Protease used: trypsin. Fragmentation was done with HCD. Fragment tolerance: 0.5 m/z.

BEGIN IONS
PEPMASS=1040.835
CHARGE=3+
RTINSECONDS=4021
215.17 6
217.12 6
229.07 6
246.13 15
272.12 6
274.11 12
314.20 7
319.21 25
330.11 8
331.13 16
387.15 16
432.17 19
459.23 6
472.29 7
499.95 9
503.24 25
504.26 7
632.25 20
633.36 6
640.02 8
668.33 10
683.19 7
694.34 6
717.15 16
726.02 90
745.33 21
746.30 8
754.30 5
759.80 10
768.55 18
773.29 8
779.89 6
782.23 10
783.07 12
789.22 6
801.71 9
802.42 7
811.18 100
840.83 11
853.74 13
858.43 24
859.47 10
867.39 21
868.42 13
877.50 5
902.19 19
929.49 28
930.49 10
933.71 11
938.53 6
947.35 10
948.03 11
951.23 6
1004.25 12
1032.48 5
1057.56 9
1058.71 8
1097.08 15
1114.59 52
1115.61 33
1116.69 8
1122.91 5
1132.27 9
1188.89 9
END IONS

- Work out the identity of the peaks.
  b3+ 272.12; y3+ 319.21; b4+ 387.15; y4+ 432.17; a5+ 472.29; y5+ 503.24; y5+ M+1 504.26; y6+ 632.25; y6+ M+1 633.36; b12++ 668.33; y13++ 694.34; b13++ 726.02; y7+ 745.33; y7+ M+1 746.30; b14-H2O++ 773.29; y15++ 779.89; b14++ 782.23; b15++ 811.18; y8+ 858.43; y8+ M+1 859.47; b8+ or b16++ 867.39; y9+ 929.49; y9+ M+1 930.49; b17-H2O++ 938.53; b17++ 947.35; b18++ or b9+ 1004.25; b19++ 1032.48; y10+ 1057.56; y11+ 1114.59; y11+ M+1 1115.61; b21-H2O++ 1122.91; b21++ 1132.27; b22++ 1188.89

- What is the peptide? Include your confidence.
  GDVDIDDHHTTEDIGIC[+57.0215]LGQALLEALGDK
Estimated probability: 99%
Competing matches: none in contention

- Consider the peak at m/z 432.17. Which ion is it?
  The peak at m/z 432.17 is assigned to y4+, which represents the last 4 residues (LGDK), charge 1+.